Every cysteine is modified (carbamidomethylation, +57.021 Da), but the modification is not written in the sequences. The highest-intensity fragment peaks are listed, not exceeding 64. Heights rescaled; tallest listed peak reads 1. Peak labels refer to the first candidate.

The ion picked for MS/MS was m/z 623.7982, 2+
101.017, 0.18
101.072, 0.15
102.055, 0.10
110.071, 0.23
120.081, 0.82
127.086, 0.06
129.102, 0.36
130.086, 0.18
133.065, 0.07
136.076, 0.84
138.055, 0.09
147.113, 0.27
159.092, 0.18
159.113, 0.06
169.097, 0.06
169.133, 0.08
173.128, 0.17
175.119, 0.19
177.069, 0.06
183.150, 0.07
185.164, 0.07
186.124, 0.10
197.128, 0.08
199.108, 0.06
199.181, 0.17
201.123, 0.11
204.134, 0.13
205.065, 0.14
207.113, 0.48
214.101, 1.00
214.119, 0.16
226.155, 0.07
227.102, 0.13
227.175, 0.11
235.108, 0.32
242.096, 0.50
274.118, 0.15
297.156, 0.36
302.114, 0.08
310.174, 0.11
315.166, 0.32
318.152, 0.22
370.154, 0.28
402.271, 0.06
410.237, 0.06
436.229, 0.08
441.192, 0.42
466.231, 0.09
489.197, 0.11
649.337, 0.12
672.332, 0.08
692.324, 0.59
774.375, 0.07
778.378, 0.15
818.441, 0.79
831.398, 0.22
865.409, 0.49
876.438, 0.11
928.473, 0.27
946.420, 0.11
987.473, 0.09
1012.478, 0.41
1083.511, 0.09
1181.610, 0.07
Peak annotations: [(175.119, "y1"), (436.229, "y3"), (649.337, "y5"), (778.378, "y6"), (865.409, "y7"), (1012.478, "y8"), (1083.511, "y9"), (235.108, "b2"), (207.113, "a2"), (102.055, "immonium E"), (120.081, "immonium F"), (136.076, "immonium Y")]
Best hit: YAFSENVFNR 0.99
Precursor error: +3.2 ppm | Intensity explained: 30% | Bonds covered: 7 of 9 | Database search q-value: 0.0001 | Species: Danio rerio | Measured neutral mass: 1245.582 Da | Residues whose order the peaks leave open: N6-V7, F8-N9

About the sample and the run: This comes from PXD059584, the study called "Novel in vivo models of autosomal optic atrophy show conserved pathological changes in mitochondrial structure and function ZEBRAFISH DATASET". The sample was obtained from Danio rerio. Sample details: material: larval heads. Proteolytic enzyme: trypsin. The experiment used Q Exactive as its mass spectrometer. These are deconvoluted peaks, so an ion of higher charge, the precursor included, can appear at its 1+ m/z.